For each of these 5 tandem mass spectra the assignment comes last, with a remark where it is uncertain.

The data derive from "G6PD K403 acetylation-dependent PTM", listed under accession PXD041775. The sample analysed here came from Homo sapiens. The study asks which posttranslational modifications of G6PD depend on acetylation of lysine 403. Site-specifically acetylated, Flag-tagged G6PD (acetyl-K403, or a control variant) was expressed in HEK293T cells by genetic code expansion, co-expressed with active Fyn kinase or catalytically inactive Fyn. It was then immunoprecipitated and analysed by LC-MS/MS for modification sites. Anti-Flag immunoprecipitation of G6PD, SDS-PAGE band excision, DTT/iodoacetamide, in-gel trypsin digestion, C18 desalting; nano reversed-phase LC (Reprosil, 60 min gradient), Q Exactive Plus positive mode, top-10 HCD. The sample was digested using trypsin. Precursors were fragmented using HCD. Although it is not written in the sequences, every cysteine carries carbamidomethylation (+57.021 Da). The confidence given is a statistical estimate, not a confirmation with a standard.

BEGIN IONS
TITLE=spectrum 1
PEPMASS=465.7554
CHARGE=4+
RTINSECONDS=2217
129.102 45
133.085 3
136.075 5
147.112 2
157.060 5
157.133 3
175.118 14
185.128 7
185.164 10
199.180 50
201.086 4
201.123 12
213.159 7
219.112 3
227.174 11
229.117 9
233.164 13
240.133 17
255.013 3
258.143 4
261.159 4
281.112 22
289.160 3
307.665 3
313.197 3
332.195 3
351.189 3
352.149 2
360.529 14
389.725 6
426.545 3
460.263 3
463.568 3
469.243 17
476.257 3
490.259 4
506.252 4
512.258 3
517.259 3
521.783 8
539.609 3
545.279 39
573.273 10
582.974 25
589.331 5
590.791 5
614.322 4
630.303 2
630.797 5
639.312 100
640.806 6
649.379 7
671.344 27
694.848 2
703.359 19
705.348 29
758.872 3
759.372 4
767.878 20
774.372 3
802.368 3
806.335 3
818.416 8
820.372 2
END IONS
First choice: IIVEKPFGRDLQSSDR
Confidence in the match: very high
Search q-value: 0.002
Protein: Glucose-6-phosphate 1-dehydrogenase (G6PD, P11413)
Protein's organism: Homo sapiens
Ions assigned: 175.12 -> y1, 705.35 -> y6, 820.37 -> y7, 590.79 -> y10++, 639.31 -> y11++, 426.55 -> y11+++, 703.36 -> y12++, 469.24 -> y12+++, 767.88 -> y13++, 512.26 -> y13+++, 545.28 -> y14+++, 582.97 -> y15+++, 227.17 -> b2, 802.37 -> y7-H2O, 630.30 -> y11-H2O++, 630.80 -> y11-NH3++, 694.85 -> y12-NH3++, 758.87 -> y13-H2O++, 759.37 -> y13-NH3++, 199.18 -> a2, 185.16 -> int. IV-CO, 201.12 -> int. VE-CO, 213.16 -> int. IV, 229.12 -> int. VE, 240.13 -> int. EK-H2O, 258.14 -> int. EK, 573.27 -> int. PFGRD

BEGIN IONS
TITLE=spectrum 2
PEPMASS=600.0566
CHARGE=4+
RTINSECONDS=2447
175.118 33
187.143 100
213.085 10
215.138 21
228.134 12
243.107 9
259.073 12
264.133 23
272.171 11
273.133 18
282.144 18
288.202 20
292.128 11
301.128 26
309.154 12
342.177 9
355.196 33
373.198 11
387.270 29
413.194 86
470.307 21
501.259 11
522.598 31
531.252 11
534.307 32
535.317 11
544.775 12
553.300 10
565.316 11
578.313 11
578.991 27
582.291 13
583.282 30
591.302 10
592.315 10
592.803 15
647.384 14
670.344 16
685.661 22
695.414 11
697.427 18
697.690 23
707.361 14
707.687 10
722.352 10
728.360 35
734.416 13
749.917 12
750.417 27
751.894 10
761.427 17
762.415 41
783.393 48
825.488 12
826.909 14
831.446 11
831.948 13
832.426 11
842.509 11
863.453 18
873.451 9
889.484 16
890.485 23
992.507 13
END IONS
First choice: TLKPGTM[Oxidation]SPESFLEEAQIM[Oxidation]KK
Confidence in the match: very high
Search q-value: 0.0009
Protein: Tyrosine-protein kinase Fyn (FYN, P06241)
Protein's organism: Homo sapiens
Ions assigned: 535.32 -> y4, 734.42 -> y6, 863.45 -> y7, 992.51 -> y8, 553.30 -> y9++, 670.34 -> y11++, 783.39 -> y13++, 522.60 -> y13+++, 826.91 -> y14++, 685.66 -> y18+++, 728.36 -> y19+++, 215.14 -> b2, 373.20 -> b7++, 832.43 -> b8, 544.78 -> y9-NH3++, 187.14 -> a2

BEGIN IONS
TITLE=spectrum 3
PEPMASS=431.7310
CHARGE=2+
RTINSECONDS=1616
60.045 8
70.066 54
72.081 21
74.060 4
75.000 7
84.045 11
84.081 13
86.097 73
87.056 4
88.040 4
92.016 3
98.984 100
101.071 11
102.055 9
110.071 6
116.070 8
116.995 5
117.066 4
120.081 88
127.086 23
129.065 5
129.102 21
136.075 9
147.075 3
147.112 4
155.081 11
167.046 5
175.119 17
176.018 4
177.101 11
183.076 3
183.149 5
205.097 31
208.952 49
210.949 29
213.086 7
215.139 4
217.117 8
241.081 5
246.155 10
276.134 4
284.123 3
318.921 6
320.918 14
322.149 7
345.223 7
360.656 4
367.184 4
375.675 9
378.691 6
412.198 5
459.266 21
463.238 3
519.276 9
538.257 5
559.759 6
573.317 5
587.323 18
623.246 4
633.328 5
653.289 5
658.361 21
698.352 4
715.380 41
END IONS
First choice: FGAQNVAR
Confidence in the match: very high
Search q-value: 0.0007
Protein: Telomeric repeat-binding factor 2-interacting protein 1 (TERF2IP, Q9NYB0)
Protein's organism: Homo sapiens
Ions assigned: 175.12 -> y1, 246.16 -> y2, 345.22 -> y3, 459.27 -> y4, 587.32 -> y5, 658.36 -> y6, 715.38 -> y7, 205.10 -> b2, 276.13 -> b3, 698.35 -> y7-NH3, 177.10 -> a2, 72.08 -> imm. V, 84.05 -> imm. Q-NH3, 87.06 -> imm. N, 101.07 -> imm. Q, 120.08 -> imm. F

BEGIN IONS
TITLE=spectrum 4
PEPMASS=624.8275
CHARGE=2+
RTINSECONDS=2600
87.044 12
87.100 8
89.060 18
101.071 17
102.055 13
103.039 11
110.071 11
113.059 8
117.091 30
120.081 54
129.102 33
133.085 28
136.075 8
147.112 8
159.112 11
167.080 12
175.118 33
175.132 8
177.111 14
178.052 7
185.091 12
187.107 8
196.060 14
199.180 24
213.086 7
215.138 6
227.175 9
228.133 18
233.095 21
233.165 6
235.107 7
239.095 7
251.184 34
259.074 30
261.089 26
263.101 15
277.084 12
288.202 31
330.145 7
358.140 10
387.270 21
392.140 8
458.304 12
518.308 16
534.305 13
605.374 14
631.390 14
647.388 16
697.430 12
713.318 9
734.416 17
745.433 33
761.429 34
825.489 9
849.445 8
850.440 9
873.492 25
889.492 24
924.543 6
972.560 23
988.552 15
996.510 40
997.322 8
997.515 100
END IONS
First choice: EM[Oxidation]VQNLMVLR
Confidence in the match: very high
Protein: Glucose-6-phosphate 1-dehydrogenase (G6PD, P11413)
Protein's organism: Homo sapiens
Ions assigned: 175.12 -> y1, 288.20 -> y2, 387.27 -> y3, 518.31 -> y4, 631.39 -> y5, 745.43 -> y6, 873.49 -> y7, 972.56 -> y8, 277.08 -> b2, 213.09 -> b2-CH4SO, 259.07 -> b2-H2O, 358.14 -> b3-H2O, 713.32 -> b6-H2O, 102.06 -> a1, 101.07 -> imm. Q

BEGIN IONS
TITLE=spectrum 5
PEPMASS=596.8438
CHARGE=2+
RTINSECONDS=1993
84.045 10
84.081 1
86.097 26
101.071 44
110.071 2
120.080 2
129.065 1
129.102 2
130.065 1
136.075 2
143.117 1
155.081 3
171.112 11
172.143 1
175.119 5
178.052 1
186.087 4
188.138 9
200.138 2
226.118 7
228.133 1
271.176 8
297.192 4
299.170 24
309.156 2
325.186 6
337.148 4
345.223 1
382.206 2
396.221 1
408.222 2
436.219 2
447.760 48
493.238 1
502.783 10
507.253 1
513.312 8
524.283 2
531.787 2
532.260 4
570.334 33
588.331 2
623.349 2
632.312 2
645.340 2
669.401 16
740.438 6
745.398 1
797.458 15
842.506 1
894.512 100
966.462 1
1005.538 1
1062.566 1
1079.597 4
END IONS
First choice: no confident match